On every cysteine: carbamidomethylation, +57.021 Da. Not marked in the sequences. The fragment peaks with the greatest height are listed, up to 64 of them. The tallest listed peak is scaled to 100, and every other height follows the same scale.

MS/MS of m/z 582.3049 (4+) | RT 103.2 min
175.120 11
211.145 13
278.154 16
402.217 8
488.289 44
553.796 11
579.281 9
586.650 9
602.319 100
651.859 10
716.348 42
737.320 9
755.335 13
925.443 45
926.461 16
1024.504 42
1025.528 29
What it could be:
  KYNFDSLGVVPSSGHLHPLMK (prob. 90%)
PTMs: none
Formula: C106H164N28O29S
Monoisotopic mass: 2325.1940 Da
Error: -1.5 ppm
Share of listed intensity explained: 71%
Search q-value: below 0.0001
Protein match: phenylalanine--tRNA ligase (fars-1, Q9GYS8)
Residues: 265-285
Stretches of unproven order: K1-S6, L7-G8, S12-H17, P18-L19, M20-K21
Explained peaks:
175.120 11 unassigned
211.145 13 internal PL
278.154 16 y2
402.217 8 unassigned
488.289 44 y4
553.796 11 y10 2+
579.281 9 unassigned
586.650 9 unassigned
602.319 100 y11 2+
651.859 10 y12 2+
716.348 42 unassigned
737.320 9 b6-H2O
755.335 13 b6
925.443 45 b8
926.461 16 unassigned
1024.504 42 b9
1025.528 29 unassigned

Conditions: Source organism: Caenorhabditis elegans. Sample conditions: material: whole animals, neuronal proteins labelled by TurboID; genotype: pan-neuronal pkc-1(A160E) gain of function; pan-neuronal TurboID; time: young adult; extract: streptavidin-enriched proteins, total peptides. Proteolytic enzyme: trypsin. These are HCD spectra acquired on Q Exactive HF.